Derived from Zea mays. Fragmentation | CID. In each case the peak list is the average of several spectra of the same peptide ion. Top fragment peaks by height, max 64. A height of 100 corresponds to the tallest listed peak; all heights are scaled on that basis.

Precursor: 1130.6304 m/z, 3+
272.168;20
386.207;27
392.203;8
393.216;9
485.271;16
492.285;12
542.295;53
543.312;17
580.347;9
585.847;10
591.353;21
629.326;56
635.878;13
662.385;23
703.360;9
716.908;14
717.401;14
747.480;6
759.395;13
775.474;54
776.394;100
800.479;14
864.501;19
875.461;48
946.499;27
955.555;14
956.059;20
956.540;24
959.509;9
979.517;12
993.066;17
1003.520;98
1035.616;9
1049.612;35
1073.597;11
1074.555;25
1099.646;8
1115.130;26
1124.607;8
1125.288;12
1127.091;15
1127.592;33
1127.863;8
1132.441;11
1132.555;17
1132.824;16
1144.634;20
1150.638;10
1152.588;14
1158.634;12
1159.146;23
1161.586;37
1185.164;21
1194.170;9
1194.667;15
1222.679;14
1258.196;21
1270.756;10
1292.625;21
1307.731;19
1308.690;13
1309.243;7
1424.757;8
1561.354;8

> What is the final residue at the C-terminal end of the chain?
R = arginine.

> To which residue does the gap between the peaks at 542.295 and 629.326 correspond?
The gap comes to 87.031. The residue that fits is serine (S), residue mass 87.032.

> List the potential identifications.
1. GHVVVVALPNLAVYPVVSLGIMSAGAVFSGVNPR (confidence 0.99)

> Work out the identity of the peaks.
y2+ = 272.168, y3+ = 386.207, b4+ = 393.216, y4+ = 485.271, b5+ = 492.285, y5+ = 542.295, b12++ = 585.847, b6+ = 591.353, y6+ = 629.326, b7+ = 662.385, y14++ = 703.360, b14++ = 716.908, b14++ iso1 = 717.401, a8+ = 747.480, b8+ = 775.474, y7+ = 776.394, b17++ = 864.501, y8+ = 875.461, y9+ = 946.499, b19-H2O++ = 955.555, b19-H2O++ iso1 = 956.059, y20++ = 979.517, b20++ = 993.066, y10+ = 1003.520, b21++ = 1049.612, y11+ = 1074.555, b11+ = 1099.646, b22++ = 1115.130, p-H2O+++ = 1124.607, b23++ = 1158.634, b23++ iso1 = 1159.146, y12+ = 1161.586, b24-H2O++ = 1185.164, b24++ = 1194.170, b24++ iso1 = 1194.667, b25++ = 1222.679, b26++ = 1258.196, y13+ = 1292.625, b27++ = 1307.731, b29++ = 1424.757

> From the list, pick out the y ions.
y2, y3, y4, y5, y6, y7, y8, y9, y10, y11, y12, y13, y14 and y20.

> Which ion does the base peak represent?
The m/z 776.394 peak is y7+, meaning the last 7 residues (FSGVNPR), charge 1+.